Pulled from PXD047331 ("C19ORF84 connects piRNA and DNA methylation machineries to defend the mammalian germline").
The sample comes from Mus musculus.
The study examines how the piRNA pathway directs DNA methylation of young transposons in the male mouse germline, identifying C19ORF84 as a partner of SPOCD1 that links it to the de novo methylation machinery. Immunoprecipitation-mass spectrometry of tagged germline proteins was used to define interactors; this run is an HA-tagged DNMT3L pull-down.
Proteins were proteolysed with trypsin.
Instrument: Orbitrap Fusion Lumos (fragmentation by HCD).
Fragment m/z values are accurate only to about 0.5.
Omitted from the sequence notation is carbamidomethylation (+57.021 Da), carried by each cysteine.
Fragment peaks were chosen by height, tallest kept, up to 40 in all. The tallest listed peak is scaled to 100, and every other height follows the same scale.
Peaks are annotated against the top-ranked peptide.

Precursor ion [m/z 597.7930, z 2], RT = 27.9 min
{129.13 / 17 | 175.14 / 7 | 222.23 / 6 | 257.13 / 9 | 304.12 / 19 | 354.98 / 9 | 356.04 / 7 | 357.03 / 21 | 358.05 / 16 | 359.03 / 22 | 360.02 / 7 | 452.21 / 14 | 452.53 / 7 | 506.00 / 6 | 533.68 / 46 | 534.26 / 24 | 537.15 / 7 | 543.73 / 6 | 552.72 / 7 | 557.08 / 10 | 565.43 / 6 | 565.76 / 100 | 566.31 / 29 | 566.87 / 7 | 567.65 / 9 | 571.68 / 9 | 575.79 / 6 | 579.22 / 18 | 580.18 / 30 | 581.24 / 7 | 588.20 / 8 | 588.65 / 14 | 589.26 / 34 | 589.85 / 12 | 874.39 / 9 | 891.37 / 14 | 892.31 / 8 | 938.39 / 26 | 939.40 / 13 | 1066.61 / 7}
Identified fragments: 175.14 = y1 +R, 304.12 = y2 +E, 938.39 = y8, 1066.61 = y9 +K, 533.68 = y9^2, 257.13 = b2 +KK, 891.37 = b8, 588.20 = y5-17, 874.39 = b8-17, 588.65 = precursor-18^2, 892.31 = b8 isotope, 939.40 = y8 isotope
Proposed sequence: KKGEM[Oxidation]TAEER, near certain, 99%
Chemical formula: C47H83N15O19S
Monoisotopic mass: 1193.5710 Da
Species: Mus musculus
Precursor neutral mass: 1193.571 Da